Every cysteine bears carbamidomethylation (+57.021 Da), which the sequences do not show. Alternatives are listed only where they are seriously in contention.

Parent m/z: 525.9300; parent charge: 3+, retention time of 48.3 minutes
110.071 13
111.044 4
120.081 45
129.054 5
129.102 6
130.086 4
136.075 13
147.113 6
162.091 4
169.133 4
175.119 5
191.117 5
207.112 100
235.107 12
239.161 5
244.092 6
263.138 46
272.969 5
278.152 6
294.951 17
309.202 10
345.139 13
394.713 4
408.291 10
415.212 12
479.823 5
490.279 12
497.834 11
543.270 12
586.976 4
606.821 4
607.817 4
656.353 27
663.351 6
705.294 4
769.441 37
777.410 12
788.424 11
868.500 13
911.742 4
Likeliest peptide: SFETDQVLLQHMK, 99%
Modified residues: none
Theoretical neutral mass: 1574.7763 Da
Mass error: -5.1 ppm
Marked peaks: y1+ 147.11; y2+ 278.15; y3+ 415.21; y4+ 543.27; y5+ 656.35; y6+ 769.44; y7+ 868.50; y10++ 606.82; b2+ 235.11; y1-H2O+ 129.10; y1-NH3+ 130.09; a2+ 207.11; DQ internal 244.09; TDQ internal 345.14; immonium H 110.07; immonium F 120.08

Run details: Origin (species): Homo sapiens. Fragmentation method: HCD.